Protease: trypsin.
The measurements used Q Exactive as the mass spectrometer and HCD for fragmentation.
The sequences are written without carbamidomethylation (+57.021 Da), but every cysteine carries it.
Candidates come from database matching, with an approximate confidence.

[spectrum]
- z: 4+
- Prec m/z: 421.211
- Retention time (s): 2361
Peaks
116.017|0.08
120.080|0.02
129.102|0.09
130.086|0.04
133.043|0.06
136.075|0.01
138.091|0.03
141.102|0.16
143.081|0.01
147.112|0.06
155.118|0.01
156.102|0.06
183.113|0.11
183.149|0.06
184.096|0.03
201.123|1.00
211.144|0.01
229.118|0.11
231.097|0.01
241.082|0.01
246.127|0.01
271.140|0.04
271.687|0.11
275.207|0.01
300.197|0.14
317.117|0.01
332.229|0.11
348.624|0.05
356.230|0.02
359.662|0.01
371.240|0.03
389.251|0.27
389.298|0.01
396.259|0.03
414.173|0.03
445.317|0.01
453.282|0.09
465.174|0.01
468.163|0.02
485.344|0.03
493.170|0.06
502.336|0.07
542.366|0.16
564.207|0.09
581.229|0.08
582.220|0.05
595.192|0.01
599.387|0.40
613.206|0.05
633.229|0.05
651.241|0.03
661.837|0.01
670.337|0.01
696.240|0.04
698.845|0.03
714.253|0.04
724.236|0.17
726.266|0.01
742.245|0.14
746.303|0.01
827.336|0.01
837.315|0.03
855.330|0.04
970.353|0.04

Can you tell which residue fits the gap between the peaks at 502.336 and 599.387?
That is a gap of 97.051, so it matches proline (P) (residue mass 97.053).

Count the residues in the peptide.
The peptide is 13 residues long.

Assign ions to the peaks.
{"y1 +K": 147.112, "y2 +K(+114.04)": 389.251, "y3 +I": 502.336, "y4 +P": 599.387, "y4^2+": 300.197, "b2 +DL": 229.118, "b8": 970.353, "y1-18": 129.102, "y1-17": 130.086, "y2-18": 371.240, "a2": 201.123, "internal IP-28": 183.149, "internal IP": 211.144, "internal IK(+114.04)": 356.230, "internal PIK(+114.04)": 453.282, "imm C(cam)": 133.043}

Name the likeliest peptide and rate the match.
DLEEDHACIPIK(+114.04)K
P(correct): 0.99